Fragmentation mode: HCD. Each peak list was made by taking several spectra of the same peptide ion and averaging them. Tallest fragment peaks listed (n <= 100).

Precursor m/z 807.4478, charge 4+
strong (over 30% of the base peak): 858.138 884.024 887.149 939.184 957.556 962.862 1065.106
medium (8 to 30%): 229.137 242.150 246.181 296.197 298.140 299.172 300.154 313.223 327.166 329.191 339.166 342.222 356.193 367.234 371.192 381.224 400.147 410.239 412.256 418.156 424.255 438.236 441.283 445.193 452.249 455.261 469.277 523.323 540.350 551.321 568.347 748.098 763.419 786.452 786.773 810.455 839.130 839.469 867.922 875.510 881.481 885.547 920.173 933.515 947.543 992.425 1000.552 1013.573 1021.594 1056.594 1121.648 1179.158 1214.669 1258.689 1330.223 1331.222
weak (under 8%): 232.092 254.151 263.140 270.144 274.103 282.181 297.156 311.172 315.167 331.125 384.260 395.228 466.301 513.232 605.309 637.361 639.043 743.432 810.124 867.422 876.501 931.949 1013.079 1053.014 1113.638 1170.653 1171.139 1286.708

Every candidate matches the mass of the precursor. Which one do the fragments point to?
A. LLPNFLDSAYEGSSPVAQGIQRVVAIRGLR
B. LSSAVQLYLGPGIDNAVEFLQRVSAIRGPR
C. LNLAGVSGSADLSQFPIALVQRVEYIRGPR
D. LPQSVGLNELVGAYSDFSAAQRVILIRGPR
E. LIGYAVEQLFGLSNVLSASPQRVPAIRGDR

LNLAGVSGSADLSQFPIALVQRVEYIRGPR (C).

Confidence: very strong
What each peak is:
ion	m/z
y3	329.191
y6(2+)	381.224
y10(2+)	637.361
y12(2+)	743.432
y15(2+)	884.024
y16(2+)	957.556
y17(2+)	1021.594
y18(2+)	1065.106
y19(2+)	1121.648
y19(3+)	748.098
y20(2+)	1179.158
y20(3+)	786.452
y21(2+)	1214.669
y21(3+)	810.124
y22(3+)	839.130
y23(2+)	1286.708
y23(3+)	858.138
y24(2+)	1330.223
y24(3+)	887.149
y25(3+)	920.173
y26(3+)	939.184
y27(3+)	962.862
y28(3+)	1000.552
b4	412.256
b5	469.277
b6	568.347
y15-17(2+)	875.510
y17-17(2+)	1013.079
y18-17(2+)	1056.594
y20-17(2+)	1170.653
b4-17	395.228
b5-17	452.249
b6-17	551.321
a3	313.223
a4	384.260
a5	441.283
a6	540.350
internal SGS	232.092
internal LAG	242.150
internal SAD	274.103
internal PIA	282.181
internal NLA	299.172
internal ADL	300.154
internal AGVS	315.167
internal GSAD	331.125
internal NLAG	356.193
y20(3+) isotope	786.773
y21(3+) isotope	810.455
y22(3+) isotope	839.469
y17-17(2+) isotope	1013.573
y20-17(2+) isotope	1171.139